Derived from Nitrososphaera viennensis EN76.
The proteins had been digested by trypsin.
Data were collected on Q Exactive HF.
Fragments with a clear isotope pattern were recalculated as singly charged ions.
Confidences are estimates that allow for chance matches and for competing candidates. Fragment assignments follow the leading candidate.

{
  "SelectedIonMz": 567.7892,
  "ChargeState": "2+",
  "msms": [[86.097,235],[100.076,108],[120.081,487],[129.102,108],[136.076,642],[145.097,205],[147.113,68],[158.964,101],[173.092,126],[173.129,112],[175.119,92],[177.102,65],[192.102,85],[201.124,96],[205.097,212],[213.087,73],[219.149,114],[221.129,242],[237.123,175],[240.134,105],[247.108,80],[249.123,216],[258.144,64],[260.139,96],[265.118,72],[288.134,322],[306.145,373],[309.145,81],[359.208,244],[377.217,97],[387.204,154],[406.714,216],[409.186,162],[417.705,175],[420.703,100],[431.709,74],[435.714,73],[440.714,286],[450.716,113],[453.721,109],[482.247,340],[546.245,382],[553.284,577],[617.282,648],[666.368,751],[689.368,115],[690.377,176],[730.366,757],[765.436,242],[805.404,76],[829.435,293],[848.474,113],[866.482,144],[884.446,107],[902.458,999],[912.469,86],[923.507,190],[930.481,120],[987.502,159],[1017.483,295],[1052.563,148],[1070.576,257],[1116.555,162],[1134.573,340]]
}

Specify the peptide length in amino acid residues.
Length: 10 residues.

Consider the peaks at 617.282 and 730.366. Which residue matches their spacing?
The spacing comes out at 113.084. That corresponds to leucine or isoleucine (L/I), residue mass 113.084.

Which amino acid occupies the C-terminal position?
Arginine, written R.

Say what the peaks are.
86.097: L/I immonium
120.081: F immonium
175.119: y1
177.102: a2
205.097: b2
240.134: internal GTV-H2O
258.144: internal GTV
288.134: b3-H2O
306.145: b3
309.145: y5++
387.204: b4-H2O
409.186: y3
482.247: y4-CH4SO
546.245: y4
553.284: y5-CH4SO
617.282: y5
666.368: y6-CH4SO
730.366: y6
765.436: y7-CH4SO
829.435: y7
866.482: y8-CH4SO
912.469: y8-H2O
923.507: y9-CH4SO
930.481: y8
987.502: y9
1134.573: prec

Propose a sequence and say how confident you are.
FGTVLAHSM[+15.9949]R
Match probability: 99%
Alternative assignments: none close

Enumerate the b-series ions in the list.
b2 and b3.

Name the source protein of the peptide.
Archaeal A1A0-type ATP synthase, subunit C (atpC, A0A060HTY0), residues 12 to 21.